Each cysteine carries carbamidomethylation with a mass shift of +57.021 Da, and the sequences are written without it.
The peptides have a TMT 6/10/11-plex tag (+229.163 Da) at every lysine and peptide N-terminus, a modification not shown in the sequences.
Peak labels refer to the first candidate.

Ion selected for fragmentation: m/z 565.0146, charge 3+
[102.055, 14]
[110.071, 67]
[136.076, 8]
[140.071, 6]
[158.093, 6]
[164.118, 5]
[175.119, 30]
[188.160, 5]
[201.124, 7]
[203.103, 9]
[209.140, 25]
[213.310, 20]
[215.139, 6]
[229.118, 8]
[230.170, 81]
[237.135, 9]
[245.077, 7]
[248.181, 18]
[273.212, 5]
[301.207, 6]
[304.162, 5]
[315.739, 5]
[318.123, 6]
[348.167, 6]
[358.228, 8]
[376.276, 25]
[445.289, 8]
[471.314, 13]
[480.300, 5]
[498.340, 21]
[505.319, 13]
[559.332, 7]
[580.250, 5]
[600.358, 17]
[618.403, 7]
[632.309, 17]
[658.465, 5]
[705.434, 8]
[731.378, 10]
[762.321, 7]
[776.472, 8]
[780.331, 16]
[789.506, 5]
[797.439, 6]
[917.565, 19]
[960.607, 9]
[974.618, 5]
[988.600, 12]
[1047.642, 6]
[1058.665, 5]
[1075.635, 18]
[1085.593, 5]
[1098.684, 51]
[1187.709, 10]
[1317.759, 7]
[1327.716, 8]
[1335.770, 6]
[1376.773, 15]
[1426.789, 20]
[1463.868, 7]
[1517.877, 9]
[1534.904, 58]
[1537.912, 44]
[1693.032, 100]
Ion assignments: {"y1+": 376.276, "y2+": 505.319, "y3+": 618.403, "y4+": 705.434, "y5+": 776.472, "b1+": 301.207, "b2+": 658.465, "b3+": 789.506, "b4+": 917.565, "b5+": 988.600, "b6+": 1075.635, "b8+": 1317.759, "a1+": 273.212, "a5+": 960.607, "a6+": 1047.642, "prec+": 1693.032, "imm(E)": 102.055, "whole tag": 230.170}
Possible sequences: {"AKMQASIEK": 0.90}
Modified residues: only the fixed ones
Error: +0.4 ppm
Share of listed intensity explained: 35%
Bond coverage: 8 of 8
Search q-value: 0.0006
Protein match: Nucleophosmin (NPM1, P06748)

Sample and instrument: The sample derives from Homo sapiens. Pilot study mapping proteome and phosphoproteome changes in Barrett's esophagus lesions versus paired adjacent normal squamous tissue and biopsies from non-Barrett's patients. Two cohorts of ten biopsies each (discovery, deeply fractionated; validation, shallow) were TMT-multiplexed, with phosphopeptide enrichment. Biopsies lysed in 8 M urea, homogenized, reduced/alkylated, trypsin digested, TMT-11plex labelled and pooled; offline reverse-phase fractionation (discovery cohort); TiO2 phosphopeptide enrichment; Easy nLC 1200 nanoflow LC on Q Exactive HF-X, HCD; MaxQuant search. The sample: material: esophageal biopsy; multiplexed: Barrett's esophagus, paired adjacent normal and non-Barrett's control biopsies. Protein digestion was performed with trypsin. MS instrument: Q Exactive HF-X. Charge deconvolution was applied to those fragments whose charge was readable.